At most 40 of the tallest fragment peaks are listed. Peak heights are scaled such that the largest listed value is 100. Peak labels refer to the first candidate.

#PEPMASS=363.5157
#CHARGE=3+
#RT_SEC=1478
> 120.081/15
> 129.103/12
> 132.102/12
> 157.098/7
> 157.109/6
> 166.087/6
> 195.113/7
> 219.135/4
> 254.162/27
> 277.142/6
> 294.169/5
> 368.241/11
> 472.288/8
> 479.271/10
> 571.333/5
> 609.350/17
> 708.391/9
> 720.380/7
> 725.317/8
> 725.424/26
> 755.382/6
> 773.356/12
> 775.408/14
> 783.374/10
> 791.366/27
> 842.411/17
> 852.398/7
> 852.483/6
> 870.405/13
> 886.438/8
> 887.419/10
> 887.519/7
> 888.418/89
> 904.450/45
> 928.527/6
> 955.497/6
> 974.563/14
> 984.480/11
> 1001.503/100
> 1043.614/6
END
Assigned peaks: 132.10 (y(1)), 219.14 (y(2)), 775.41 (y(6)), 904.45 (y(7)), 1001.50 (y(8)), 870.41 (b(7)), 886.44 (y(7)-H2O), 887.42 (y(7)-NH3), 984.48 (y(8)-NH3), 852.40 (b(7)-H2O), 157.10 (a(2)), 842.41 (a(7)), 783.37 (internal PERDRE)
Possible peptides: {"SPERDRESL": "high"}
Mods: none | Chemical formula: C43H73N15O18 | Monoisotopic mass: 1087.5258 Da | Precursor mass error: -0.5 ppm | Bonds covered: 5 of 8 | Protein's organism: Homo sapiens | Observed mass: 1087.525 Da | Order taken from the database: R4-E7

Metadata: The sample is from Homo sapiens. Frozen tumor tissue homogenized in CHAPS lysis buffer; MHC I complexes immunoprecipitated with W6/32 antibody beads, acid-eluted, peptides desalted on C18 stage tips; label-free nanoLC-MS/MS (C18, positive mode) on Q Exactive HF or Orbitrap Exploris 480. Conditions of this sample: material: lung tumor tissue; clinical group: non-small cell lung carcinoma; extract: MHC class I immunoprecipitation (W6/32), eluted peptides. Take into account that no protease digestion was applied to these peptides.